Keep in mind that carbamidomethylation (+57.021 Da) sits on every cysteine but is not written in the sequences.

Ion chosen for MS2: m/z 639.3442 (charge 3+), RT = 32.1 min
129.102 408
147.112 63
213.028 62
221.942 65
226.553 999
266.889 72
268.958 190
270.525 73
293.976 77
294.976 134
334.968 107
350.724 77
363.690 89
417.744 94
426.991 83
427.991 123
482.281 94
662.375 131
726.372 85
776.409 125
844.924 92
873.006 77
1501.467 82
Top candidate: KVVEQLHELNPM(+15.99)LGHR (high)
PTMs: oxidation on M12 | Molecular formula: C83H138N26O24S | Precursor mass error: +0.5 ppm | Explained intensity: 21% | Cleavages seen: 4 of 15 | Organism: Fervidobacterium changbaicum | Observed mass: 1915.011 Da | Order not fixed by the main ion series: K1-V2, V3-H7, E8-N10, P11-M12, L13-R16
Peak labels:
662.38,y6-64
776.41,y7-64
482.28,y4
417.74,b7^2
844.92,y14^2
363.69,y6^2
726.37,y6

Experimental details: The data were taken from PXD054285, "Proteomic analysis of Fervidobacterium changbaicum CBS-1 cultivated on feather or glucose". Taxonomy: Fervidobacterium changbaicum. The sample: strain: CBS-1; genome: CP026721. The peptides result from digestion with trypsin. Instrument of acquisition: Orbitrap Exploris 480.